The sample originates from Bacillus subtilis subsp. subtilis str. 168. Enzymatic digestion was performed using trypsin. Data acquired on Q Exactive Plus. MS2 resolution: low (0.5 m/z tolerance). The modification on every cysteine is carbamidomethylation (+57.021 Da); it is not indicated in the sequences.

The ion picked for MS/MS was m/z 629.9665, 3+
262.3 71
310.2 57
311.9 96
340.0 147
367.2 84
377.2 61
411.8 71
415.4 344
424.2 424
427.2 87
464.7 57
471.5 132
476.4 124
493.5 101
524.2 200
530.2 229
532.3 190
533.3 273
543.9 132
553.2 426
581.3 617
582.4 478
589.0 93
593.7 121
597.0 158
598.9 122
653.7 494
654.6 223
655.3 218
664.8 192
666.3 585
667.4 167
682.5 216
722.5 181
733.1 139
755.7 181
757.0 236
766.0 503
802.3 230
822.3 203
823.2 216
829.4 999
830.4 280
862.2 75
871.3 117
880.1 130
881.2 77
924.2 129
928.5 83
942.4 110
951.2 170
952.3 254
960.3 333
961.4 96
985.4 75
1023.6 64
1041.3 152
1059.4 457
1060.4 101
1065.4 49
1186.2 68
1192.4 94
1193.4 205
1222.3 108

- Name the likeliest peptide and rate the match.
  EDISDLETGVYIEGGYK
Conf.: 0.99

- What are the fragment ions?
  y7 829.4, y6 666.3, y14++ 766.0, b10 1059.4, y5 553.2, y4 424.2, y7++ 415.4, b9 960.3, y7 M+1 830.4, y14-H2O++ 757.0, b7 802.3, b10++ 530.2, b6-H2O 655.3, y15++ 822.3, y12++ 664.8, y13++ 722.5, y6 M+1 667.4, b13++ 733.1, y10++ 543.9, y16++ 880.1, b9-H2O 942.4, b10 M+1 1060.4, y9++ 493.5, b9 M+1 961.4, b4-H2O 427.2, y3 367.2, y8 928.5, b16-H2O++ 862.2, y9 985.4, y2 310.2, y8++ 464.7

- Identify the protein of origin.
  Uncharacterized RNA pseudouridine synthase YtzG (ytzG, O32068), residues 144 to 160.